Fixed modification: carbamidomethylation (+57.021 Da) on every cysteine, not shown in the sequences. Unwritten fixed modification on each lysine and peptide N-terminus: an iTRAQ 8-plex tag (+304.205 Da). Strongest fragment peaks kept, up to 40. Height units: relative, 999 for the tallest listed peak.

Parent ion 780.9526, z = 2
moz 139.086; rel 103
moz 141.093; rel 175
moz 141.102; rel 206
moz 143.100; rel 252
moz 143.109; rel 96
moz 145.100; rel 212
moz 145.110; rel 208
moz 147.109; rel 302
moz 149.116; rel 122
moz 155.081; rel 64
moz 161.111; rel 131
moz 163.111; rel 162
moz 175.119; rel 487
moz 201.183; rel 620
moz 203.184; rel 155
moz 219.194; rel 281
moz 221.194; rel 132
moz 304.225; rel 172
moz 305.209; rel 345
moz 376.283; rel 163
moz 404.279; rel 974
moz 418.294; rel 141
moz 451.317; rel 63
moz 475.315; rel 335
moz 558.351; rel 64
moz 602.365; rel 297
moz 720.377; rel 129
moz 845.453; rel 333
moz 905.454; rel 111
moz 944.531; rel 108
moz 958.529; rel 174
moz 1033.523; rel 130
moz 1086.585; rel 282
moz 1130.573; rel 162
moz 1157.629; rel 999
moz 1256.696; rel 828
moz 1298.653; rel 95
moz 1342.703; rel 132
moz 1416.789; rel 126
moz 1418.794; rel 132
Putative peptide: VAQLNESGVLAR
Estimated probability: 99%
PTMs: only the fixed ones
Molecular formula: C60[13C]7H117N20[15N]O21
Monoisotopic mass: 1559.8938 Da
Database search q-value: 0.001
Precursor neutral mass: 1559.891 Da
Interpreted peaks:
175.119 → y1
376.283 → a1
404.279 → b1
475.315 → b2
602.365 → y6
845.453 → y8
958.529 → y9
1086.585 → y10
1157.629 → y11

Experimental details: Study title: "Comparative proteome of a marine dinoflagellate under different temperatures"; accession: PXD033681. The sample under study is from Prorocentrum donghaiense. Experimental condition: material: cells; medium: K medium in filtered seawater (30 psu); itraq mix: 19, 22, 25 and 28 °C, two biological replicates each. Peptides were produced with trypsin as the protease. These are HCD spectra acquired on Q Exactive.